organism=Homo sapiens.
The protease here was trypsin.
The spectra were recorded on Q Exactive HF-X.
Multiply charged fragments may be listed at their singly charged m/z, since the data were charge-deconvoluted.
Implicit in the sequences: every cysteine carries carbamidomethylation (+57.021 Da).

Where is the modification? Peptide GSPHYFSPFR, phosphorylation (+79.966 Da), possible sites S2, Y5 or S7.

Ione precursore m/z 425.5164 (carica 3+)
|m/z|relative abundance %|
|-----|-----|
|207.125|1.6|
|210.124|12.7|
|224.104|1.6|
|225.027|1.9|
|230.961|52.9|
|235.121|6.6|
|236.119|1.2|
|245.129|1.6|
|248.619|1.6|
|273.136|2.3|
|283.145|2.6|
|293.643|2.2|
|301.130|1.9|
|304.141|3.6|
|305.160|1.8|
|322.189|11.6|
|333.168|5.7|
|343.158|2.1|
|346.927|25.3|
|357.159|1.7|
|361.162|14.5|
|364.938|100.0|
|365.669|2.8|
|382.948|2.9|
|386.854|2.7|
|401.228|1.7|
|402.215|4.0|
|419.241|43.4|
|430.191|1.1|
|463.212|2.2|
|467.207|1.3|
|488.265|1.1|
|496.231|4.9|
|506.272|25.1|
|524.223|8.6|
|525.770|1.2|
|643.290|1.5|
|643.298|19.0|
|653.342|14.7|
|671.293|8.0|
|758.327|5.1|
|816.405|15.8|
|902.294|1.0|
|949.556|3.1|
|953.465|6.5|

The modification sits at S2, so the peptide is GS(+79.97)PHYFSPFR. A fit to b2 at 225.027, y6 at 816.405 and y7 at 953.465 is obtained with S2 and not with Y5. Checked against y4 at 506.272, y5 at 653.342 and y6 at 816.405: S2 fits, no fit for S7.

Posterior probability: 99%
Marked peaks: 322.189: y2 +FR | 419.241: y3 +P | 210.124: y3^2+ | 506.272: y4 +S | 653.342: y5 +F | 816.405: y6 +Y | 953.465: y7 +H | 225.027: b2 +GS(+79.97) | 305.160: y2-17 | 401.228: y3-18 | 402.215: y3-17 | 488.265: y4-18 | 245.129: y4-17^2+ | 224.104: b3-98 | 361.162: b4-98 | 524.223: b5-98 | 671.293: b6-98 | 758.327: b7-98 | 207.125: PH-28 internal | 235.121: PH internal | 273.136: HY-28 internal | 301.130: HY internal